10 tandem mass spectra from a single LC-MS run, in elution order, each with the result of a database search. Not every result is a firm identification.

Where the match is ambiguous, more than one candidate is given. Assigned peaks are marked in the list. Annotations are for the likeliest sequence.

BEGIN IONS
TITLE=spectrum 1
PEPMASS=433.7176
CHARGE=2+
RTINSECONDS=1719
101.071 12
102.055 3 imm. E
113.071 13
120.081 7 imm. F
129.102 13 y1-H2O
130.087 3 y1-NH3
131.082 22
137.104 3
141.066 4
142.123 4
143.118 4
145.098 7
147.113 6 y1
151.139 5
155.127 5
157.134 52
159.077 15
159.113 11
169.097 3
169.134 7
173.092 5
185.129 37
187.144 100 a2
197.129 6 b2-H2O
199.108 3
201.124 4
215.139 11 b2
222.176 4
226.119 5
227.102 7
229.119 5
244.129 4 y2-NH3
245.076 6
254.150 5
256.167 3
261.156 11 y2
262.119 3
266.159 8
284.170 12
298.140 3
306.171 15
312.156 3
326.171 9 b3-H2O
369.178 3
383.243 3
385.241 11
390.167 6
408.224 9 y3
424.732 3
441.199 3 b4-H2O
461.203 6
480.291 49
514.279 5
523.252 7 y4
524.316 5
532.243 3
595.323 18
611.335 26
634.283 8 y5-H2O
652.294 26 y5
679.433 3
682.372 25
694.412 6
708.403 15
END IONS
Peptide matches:
1) TIEDFNK: 0.99
Order taken from the database: T1-I2

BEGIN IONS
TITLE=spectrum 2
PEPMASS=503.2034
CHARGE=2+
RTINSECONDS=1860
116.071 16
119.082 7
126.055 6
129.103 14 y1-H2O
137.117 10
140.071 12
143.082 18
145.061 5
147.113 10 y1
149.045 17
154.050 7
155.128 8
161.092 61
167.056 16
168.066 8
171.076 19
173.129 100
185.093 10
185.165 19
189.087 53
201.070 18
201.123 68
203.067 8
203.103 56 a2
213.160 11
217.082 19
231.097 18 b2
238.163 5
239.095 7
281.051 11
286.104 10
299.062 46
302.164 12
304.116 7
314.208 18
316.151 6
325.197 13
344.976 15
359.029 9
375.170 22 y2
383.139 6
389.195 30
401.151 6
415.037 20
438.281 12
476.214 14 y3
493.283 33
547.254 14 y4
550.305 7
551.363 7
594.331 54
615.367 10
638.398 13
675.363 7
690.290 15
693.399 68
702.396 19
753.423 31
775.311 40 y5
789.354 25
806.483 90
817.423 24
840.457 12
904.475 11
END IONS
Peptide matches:
1) TEC[+125.0477]ATC[+125.0477]K: 0.90

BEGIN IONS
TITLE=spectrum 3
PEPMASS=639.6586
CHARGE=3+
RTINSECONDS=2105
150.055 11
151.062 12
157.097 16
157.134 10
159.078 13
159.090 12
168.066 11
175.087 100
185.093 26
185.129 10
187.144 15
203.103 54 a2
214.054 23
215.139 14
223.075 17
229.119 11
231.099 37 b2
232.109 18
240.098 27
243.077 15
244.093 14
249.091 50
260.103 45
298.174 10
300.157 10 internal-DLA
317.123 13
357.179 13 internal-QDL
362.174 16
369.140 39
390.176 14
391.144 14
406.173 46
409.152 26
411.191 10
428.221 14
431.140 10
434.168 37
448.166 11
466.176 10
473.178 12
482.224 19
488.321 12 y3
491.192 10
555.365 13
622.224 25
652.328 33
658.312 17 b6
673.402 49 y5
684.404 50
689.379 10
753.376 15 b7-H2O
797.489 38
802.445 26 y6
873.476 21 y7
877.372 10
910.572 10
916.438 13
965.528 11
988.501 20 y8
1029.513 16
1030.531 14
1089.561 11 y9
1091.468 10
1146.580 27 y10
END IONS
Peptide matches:
1) TEQDLALGTDAEGQK[GG]VK: 0.70
2) TEQDLALGTDAEGQKVK[GG]: 0.30
Too few site-determining ions to place the modification firmly.

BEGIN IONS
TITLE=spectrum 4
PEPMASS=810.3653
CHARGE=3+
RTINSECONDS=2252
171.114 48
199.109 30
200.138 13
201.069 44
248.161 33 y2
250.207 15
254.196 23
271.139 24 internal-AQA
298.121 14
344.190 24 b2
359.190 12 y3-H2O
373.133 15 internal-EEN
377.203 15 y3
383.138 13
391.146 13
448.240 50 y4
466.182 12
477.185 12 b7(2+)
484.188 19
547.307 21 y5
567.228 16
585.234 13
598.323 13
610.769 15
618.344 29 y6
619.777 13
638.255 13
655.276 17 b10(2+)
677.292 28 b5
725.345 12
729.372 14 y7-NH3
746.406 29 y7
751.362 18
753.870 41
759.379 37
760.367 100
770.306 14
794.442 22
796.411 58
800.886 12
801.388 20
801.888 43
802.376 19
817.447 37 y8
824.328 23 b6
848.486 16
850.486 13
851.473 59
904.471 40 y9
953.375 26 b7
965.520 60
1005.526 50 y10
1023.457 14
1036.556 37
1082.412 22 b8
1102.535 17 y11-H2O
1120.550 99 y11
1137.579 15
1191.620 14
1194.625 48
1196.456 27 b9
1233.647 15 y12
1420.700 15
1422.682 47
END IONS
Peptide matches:
1) TK[GG]SDMM[Oxidation]EENIDTSAQAVAETK: 0.90
2) TK[GG]SDM[Oxidation]MEENIDTSAQAVAETK: 0.05
Too few site-determining ions to place the modification firmly.
Order taken from the database: T1-K2, S3-M5, T20-K21

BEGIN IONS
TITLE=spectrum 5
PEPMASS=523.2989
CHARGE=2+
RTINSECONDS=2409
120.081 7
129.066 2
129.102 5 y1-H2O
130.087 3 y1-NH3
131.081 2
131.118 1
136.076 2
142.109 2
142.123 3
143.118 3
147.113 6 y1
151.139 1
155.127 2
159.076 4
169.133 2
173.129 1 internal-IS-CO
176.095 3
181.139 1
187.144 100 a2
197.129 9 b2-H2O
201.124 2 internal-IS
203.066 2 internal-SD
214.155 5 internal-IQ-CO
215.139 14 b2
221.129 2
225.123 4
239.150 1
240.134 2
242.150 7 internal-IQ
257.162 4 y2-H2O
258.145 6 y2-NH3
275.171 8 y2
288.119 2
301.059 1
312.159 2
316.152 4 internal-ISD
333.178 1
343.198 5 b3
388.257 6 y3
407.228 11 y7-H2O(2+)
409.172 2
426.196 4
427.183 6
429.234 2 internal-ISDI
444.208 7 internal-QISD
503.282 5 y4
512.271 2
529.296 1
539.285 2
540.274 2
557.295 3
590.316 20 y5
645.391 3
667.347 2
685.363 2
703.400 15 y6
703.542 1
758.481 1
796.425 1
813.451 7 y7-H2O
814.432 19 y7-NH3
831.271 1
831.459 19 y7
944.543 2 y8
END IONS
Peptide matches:
1) TIQISDIQK: 0.99
Order taken from the database: none

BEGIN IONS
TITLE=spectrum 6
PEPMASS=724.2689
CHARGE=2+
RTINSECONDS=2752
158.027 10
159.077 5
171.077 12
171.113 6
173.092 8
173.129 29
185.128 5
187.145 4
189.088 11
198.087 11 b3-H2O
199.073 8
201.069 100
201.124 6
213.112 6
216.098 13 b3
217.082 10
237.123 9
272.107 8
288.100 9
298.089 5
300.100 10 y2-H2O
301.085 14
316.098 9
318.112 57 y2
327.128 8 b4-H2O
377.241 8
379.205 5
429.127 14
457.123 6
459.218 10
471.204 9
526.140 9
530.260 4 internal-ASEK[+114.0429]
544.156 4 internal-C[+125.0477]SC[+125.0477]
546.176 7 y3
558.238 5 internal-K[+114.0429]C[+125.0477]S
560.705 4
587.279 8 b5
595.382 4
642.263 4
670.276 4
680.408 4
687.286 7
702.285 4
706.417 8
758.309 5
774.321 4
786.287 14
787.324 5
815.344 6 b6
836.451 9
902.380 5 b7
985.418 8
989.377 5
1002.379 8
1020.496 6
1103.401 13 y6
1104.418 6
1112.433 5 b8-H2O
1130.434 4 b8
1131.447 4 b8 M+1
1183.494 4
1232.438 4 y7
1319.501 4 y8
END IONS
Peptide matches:
1) GASEK[+114.0429]C[+125.0477]SC[+125.0477]C[+125.0477]A: 0.90

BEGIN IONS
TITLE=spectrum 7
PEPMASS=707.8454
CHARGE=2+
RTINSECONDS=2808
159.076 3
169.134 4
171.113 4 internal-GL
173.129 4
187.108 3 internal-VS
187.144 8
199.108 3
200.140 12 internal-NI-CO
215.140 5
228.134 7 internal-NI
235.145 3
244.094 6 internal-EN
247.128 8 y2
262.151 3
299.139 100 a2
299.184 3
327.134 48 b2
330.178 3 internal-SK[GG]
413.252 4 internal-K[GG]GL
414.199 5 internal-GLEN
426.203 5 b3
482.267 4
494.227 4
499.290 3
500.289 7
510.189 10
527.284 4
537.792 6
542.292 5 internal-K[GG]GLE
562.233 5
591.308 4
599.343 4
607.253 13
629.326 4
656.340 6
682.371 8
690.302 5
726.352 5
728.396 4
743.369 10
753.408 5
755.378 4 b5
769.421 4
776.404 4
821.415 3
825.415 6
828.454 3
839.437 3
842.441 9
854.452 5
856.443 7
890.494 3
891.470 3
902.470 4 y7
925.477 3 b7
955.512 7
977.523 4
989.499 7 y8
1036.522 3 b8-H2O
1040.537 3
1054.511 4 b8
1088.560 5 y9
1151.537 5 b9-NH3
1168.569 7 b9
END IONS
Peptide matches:
1) YYVSK[GG]GLENID: 0.99
Order taken from the database: G6-L7, I10-D11

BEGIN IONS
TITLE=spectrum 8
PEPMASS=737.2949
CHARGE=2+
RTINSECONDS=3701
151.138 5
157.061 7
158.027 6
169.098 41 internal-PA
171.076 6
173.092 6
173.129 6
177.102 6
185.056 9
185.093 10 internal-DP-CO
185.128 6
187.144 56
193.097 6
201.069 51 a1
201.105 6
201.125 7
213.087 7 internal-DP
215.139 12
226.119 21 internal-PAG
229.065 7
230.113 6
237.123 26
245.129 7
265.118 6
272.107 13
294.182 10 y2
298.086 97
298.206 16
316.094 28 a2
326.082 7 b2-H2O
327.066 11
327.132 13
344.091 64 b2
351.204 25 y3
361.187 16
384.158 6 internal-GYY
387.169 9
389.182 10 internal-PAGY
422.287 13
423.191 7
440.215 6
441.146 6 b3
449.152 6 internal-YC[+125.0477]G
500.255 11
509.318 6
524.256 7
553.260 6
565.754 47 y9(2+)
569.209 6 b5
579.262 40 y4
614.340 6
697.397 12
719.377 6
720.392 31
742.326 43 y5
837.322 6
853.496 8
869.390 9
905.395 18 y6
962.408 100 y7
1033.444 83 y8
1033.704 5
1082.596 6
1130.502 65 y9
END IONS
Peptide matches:
1) C[+125.0477]DPAGYYC[+125.0477]GFK: 0.90

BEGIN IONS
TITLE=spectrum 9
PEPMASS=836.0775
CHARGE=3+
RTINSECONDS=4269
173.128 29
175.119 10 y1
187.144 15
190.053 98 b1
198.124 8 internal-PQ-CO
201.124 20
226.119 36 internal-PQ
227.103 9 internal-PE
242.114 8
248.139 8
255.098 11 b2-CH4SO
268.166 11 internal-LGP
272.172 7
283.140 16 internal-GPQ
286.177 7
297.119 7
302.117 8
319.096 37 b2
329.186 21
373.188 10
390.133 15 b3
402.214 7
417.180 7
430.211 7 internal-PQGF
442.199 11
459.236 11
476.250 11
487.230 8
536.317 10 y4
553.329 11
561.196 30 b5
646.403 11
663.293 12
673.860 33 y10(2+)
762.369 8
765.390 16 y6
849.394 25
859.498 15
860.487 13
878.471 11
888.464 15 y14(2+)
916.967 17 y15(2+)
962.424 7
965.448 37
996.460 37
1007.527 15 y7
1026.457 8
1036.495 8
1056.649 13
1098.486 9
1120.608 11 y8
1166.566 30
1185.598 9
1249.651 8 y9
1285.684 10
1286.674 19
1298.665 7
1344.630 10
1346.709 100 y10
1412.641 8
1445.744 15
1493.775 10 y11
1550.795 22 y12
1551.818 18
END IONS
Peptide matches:
1) [Acetyl]-M[Oxidation]EANGLGPQGFPELK[GG]NDTFLR: 0.99
Order taken from the database: N4-G5, P8-Q9, N16-D17, T18-L20

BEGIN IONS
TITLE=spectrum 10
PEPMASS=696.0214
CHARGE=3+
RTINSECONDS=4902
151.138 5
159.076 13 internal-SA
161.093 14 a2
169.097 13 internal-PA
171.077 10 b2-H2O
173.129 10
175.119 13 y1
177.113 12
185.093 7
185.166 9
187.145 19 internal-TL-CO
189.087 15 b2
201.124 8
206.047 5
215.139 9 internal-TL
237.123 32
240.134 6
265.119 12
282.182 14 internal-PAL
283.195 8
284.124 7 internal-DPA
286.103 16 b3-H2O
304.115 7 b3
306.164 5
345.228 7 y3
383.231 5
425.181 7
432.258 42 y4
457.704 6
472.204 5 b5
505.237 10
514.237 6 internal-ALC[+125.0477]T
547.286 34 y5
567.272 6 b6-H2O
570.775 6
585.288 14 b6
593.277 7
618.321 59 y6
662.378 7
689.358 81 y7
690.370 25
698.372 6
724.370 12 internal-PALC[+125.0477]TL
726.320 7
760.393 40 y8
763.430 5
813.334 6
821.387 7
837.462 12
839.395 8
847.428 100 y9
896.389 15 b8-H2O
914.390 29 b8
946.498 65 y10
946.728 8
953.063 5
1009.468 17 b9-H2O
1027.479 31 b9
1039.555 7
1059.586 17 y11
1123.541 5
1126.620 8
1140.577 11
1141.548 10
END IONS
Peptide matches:
1) TSDPALC[+125.0477]TLIVSAAADSAVR: 0.90

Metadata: Derived from Homo sapiens. The study asks how cells tolerate RNA damage caused by the chemotherapeutic nucleoside analogue azacytidine, and identifies RNF25 as a resistance factor and GCN1/GCN2 as mediators of the integrated stress response. Triple-SILAC-labelled HAP1 cells of different genotypes (control AAVS, RNF25, GCN1 or GCN2 knockout) were treated with cytidine or azacytidine for 4 hours. Labels were pooled, and ubiquitylome (diGly) and phosphoproteome enrichments were analysed. SILAC HAP1 lysates (RIPA, 500 mM NaCl, sonication) pooled 1:1:1, acetone precipitated, trypsin digested; diGly antibody or TiO2 enrichment, SCX fractionation, StageTips; nanoLC C18 55 cm, DDA top15 HCD on Orbitrap. Conditions of this sample: strain: HAP1; material: cells; dose: 5 µM; time: 4 hours; extract: diGly (ubiquitin remnant) peptide enrichment. Proteins were digested with trypsin. Spectra were recorded on Q Exactive Plus using HCD fragmentation.